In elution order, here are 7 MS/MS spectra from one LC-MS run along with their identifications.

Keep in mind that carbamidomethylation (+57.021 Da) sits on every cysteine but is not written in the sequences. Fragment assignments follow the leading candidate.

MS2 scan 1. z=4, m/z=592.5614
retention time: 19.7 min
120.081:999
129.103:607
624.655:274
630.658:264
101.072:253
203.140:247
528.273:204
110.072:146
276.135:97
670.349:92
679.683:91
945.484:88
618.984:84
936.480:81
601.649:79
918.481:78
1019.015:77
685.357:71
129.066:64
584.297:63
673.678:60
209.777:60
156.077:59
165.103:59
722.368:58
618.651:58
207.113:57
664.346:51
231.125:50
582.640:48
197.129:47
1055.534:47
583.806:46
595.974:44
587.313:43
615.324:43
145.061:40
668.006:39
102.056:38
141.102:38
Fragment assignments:
203.140	y2 +LA
587.313	b11²⁺
582.640	b18³⁺
601.649	b19³⁺ +G
945.484	b20²⁺ +S
630.658	b20³⁺
1019.015	b21²⁺ +F
679.683	b21³⁺
722.368	b22³⁺ +Q
918.481	b9-NH3
936.480	b20-H2O²⁺
129.066	int. AG
145.061	int. GS
276.135	int. FQ
101.072	immonium Q
110.072	immonium H
120.081	immonium F
Candidate: KAGSKSGRYTHTKGAGASGSFQLA
Match confidence: 90%
Other contenders: none found

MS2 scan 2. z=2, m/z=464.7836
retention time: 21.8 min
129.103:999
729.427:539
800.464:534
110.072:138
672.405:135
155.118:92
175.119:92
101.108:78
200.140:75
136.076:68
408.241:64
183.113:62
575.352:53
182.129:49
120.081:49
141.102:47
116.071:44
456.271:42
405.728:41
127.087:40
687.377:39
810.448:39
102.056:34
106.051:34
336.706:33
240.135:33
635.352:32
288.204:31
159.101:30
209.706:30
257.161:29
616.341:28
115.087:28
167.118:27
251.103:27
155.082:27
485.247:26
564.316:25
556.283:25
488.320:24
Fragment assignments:
488.320	y4
575.352	y5 +S
672.405	y6 +P
336.706	y6²⁺
729.427	y7 +G
800.464	y8 +A
200.140	b2 +KA
257.161	b3 +G
182.129	b2-H2O
183.113	b2-NH3
240.135	b3-NH3
101.108	a1
456.271	p-NH3²⁺
127.087	int. GP-CO
155.082	int. GP
Candidate: KAGPSSRLL
Match confidence: 99%
Other contenders: none found

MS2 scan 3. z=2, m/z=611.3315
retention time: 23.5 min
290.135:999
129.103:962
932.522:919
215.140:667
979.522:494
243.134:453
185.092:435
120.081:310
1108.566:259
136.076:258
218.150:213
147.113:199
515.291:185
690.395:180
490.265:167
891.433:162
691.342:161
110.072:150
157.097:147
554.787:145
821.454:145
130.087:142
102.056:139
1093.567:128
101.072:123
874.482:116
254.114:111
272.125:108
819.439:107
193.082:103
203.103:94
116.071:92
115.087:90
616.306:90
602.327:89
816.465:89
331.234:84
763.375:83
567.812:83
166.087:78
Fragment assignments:
147.113	y1 +K
218.150	y2 +A
331.234	y3 +L
1093.567	y12
616.306	b8
763.375	b9 +F
891.433	b10 +Q
129.103	y1-H2O
130.087	y1-NH3
819.439	y8-H2O
602.327	p-H2O²⁺
101.072	immonium Q
120.081	immonium F
Candidate: KGAGASGSFQLAK
Match confidence: 90%
Other contenders: none found

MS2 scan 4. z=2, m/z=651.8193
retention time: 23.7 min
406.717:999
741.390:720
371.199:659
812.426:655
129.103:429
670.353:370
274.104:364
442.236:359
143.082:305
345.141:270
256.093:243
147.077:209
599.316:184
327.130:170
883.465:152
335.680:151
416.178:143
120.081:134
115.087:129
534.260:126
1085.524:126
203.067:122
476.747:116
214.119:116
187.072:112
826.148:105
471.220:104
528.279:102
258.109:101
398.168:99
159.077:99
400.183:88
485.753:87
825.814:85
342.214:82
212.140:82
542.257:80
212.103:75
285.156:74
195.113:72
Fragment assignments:
147.077	y2 +AG
342.214	b4
528.279	b6 +DA
599.316	b7 +A
670.353	b8 +A
335.680	b8²⁺
741.390	b9 +A
371.199	b9²⁺
812.426	b10 +A
406.717	b10²⁺
883.465	b11 +A
442.236	b11²⁺
485.753	b12²⁺ +S
1085.524	b13 +D
476.747	b12-H2O²⁺
534.260	b13-H2O²⁺
115.087	int. AA-CO
143.082	int. AA
159.077	int. AS
187.072	int. AD
203.067	int. SD
214.119	int. AAA
256.093	int. ASD-H2O
258.109	int. AAD
274.104	int. ASD
285.156	int. AAAA
345.141	int. AASD
Candidate: KAAADAAAAAASDAAG
Match confidence: 99%
Other contenders: none found

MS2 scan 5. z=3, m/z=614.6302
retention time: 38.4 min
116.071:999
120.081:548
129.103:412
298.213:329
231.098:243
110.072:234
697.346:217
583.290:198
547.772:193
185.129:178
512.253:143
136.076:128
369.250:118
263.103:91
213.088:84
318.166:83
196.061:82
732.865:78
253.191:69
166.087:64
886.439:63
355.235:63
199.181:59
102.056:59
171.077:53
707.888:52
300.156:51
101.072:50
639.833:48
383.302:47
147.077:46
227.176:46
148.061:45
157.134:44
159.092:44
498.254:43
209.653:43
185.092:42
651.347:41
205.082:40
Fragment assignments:
116.071	y1 +P
231.098	y2 +D
886.439	b9
512.253	b10²⁺ +H
547.772	b11²⁺ +A
583.290	b12²⁺ +A
639.833	b13²⁺ +I
697.346	b14²⁺ +D
732.865	b15²⁺ +A
213.088	y2-H2O
300.156	b3-NH3
157.134	int. AI-CO
185.129	int. AI
263.103	int. FD
110.072	immonium H
120.081	immonium F
Candidate: KSTGGNNNLHAAIDAFDP
Match confidence: 99%
Other contenders: none found

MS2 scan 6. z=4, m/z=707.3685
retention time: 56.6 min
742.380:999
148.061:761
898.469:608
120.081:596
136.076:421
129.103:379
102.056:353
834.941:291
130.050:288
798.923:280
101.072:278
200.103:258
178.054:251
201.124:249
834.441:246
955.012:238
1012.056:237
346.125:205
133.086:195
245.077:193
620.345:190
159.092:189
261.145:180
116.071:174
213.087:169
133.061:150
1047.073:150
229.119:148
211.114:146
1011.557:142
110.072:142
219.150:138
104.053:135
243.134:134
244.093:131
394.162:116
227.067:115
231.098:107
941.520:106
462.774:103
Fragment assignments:
148.061	y1 +E
261.145	y2 +L
462.774	b8²⁺
620.345	b11²⁺ +ISD
742.380	b13²⁺ +ED
798.923	b14²⁺ +I
834.441	b15²⁺ +A
898.469	b16²⁺ +Q
955.012	b17²⁺ +L
1011.557	b18²⁺ +L
1047.073	b19²⁺ +A
130.050	y1-H2O
243.134	y2-H2O
200.103	int. AQ
201.124	int. IS
213.087	int. TE-H2O
227.067	int. DE-H2O
229.119	int. DI
231.098	int. TE
245.077	int. DE
346.125	int. TED
101.072	immonium Q
102.056	immonium E
834.941	b15²⁺ iso1
1012.056	b18²⁺ iso1
Candidate: KRRPTLGDISDEDIAQLLAQTEDLE
Match confidence: 90%
Other contenders: none found

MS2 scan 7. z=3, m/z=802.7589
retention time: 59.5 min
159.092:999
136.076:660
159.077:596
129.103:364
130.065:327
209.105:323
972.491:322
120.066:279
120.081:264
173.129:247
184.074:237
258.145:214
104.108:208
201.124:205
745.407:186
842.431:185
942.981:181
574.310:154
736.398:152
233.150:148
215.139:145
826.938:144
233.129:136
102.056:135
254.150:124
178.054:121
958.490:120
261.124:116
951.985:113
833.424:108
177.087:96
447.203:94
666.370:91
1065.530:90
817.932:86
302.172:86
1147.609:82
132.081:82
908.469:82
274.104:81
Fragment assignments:
120.066	y1 +T
233.150	y2 +L
1147.609	b10
574.310	b10²⁺
666.370	b12²⁺ +LA
745.407	b14²⁺ +GT
826.938	b15²⁺ +Y
908.469	b16²⁺ +Y
951.985	b17²⁺ +S
102.056	y1-H2O
215.139	y2-H2O
302.172	y3-H2O
817.932	b15-H2O²⁺
942.981	b17-H2O²⁺
274.104	int. TGD
120.081	immonium F
136.076	immonium Y
Candidate: KRVFETLTGDLAGTYYSLASLT
Match confidence: 90%
Other contenders: none found

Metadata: Sampled organism(s): Macrostomum lignano. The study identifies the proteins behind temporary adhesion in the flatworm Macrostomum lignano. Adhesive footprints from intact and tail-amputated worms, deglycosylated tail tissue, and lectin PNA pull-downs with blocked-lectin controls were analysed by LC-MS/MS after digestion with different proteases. Sample details: strain: DV1; material: tail tissue; extract: deglycosylated. Enzyme used for proteolysis: Lys-N. These are HCD spectra acquired on Q Exactive.